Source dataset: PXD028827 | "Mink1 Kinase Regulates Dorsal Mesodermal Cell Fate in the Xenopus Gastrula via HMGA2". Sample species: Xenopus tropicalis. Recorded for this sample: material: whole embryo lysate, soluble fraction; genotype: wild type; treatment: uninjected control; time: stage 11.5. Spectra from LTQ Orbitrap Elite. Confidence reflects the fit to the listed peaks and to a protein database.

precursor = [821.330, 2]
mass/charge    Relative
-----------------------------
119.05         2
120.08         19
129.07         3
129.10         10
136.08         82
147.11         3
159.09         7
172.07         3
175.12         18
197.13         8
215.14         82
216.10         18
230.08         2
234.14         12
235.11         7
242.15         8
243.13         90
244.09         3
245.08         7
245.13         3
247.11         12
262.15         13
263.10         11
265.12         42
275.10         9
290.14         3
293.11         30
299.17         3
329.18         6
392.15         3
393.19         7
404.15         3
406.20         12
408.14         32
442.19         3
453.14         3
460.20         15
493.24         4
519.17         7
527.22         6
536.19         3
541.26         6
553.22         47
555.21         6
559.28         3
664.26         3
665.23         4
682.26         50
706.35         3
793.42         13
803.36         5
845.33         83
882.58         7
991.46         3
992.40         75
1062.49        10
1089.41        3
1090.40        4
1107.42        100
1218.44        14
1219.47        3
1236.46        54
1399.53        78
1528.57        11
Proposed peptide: LEYEDFYEC[Carbamidomethyl]MSR
Probability correct: 99%
Explained intensity: 82%; Backbone bonds with an ion: 11 of 11; Observed mass: 1640.645 Da; Order not shown by the fragments: none
Marked peaks: 120.08 imm(F) | 136.08 imm(Y) | 175.12 y1 | 215.14 a2 | 235.11 int. DF-CO | 243.13 b2 | 245.08 int. ED | 245.13 y2-NH3 | 262.15 y2 | 263.10 int. DF | 265.12 int. EY-CO | 275.10 int. EY-H2O | 293.11 int. EY | 392.15 int. EDF | 393.19 y3 | 406.20 b3 | 408.14 int. YED | 453.14 int. YEC[Carbamidomethyl] | 536.19 y4-NH3 | 553.22 y4 | 555.21 int. YEDF | 664.26 y5-H2O | 682.26 y5 | 845.33 y6 | 992.40 y7 | 1090.40 y8-NH3 | 1107.42 y8 | 1236.46 y9 | 1399.53 y10 | 1528.57 y11